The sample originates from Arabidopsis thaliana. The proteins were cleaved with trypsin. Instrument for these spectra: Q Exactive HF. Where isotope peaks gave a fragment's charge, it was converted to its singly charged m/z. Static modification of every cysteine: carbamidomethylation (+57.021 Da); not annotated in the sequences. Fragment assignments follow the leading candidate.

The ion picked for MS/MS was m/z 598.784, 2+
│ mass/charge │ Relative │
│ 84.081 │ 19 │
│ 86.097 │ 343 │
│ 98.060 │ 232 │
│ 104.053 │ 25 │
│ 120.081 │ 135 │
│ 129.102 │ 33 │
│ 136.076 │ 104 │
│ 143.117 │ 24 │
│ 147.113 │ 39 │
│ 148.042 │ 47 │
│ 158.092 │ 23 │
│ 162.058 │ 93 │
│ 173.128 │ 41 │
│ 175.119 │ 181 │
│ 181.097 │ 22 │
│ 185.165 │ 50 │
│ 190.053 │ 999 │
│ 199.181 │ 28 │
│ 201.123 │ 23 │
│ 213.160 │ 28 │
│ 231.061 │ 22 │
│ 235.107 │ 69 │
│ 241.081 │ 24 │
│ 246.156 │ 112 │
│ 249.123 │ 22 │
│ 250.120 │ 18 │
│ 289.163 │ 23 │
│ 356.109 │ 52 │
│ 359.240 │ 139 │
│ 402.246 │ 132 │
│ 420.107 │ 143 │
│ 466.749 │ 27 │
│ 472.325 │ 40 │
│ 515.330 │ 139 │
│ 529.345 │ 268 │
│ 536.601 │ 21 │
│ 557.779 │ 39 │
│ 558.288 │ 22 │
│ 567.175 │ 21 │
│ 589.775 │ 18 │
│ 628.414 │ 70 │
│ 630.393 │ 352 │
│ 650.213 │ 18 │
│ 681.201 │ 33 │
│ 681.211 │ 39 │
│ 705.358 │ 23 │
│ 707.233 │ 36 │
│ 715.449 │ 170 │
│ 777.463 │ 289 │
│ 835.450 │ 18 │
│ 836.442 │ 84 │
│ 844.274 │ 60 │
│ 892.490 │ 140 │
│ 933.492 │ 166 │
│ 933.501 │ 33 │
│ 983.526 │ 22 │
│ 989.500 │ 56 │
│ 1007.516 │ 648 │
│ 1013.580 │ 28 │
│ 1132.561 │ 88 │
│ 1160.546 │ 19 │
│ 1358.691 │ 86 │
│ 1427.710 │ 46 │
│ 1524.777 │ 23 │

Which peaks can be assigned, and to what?
86.097 imm L/I
104.053 imm M
120.081 imm F
158.092 y1-NH3
162.058 a1
175.119 y1
190.053 b1
231.061 int. DD
241.081 b2-CH4SO
246.156 y2
249.123 int. FT
356.109 b3-CH4SO
359.240 y3
420.107 b3
472.325 y4
529.345 y5
567.175 b4
589.775 prec-H2O 2+
630.393 y6
650.213 b5-H2O
707.233 b6-H2O
777.463 y7
892.490 y8
989.500 y9-H2O
1007.516 y9

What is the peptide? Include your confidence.
* (+42.01)-M(+15.99)DDFTGLLAR (prob. 99%)